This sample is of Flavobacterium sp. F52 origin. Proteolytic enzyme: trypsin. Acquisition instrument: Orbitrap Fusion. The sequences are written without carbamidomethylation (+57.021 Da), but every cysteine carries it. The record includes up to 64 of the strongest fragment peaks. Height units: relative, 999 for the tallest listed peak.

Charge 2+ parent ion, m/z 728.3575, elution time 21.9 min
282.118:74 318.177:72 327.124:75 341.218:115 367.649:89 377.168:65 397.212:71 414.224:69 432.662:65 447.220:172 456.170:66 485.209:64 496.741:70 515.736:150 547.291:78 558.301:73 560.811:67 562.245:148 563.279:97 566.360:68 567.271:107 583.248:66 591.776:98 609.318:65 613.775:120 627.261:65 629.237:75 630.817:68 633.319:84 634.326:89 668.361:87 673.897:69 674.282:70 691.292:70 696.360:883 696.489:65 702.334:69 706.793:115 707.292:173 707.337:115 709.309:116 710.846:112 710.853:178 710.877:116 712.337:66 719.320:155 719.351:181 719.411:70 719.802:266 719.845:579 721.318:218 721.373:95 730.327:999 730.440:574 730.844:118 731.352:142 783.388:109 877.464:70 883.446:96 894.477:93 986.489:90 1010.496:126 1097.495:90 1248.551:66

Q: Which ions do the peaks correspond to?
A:
318.177,y3
447.220,y4
562.245,y5
709.309,y6
547.291,b5
634.326,b6
894.477,b8
496.741,b9-NH3++
696.360,p-CH4SO++
719.351,p-H2O++
719.845,p-NH3++

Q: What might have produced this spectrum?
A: KIGM(ox)TSIFDENGK
Conf.: 99%

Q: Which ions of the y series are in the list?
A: y3, y4, y5 and y6.

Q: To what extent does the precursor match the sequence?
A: Computed m/z 728.3610, giving -4.9 ppm error.

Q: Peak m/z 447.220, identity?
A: The peak at m/z 447.220 is assigned to y4, which represents the last 4 residues (ENGK), charge 1+.

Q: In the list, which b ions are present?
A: b5, b6 and b8.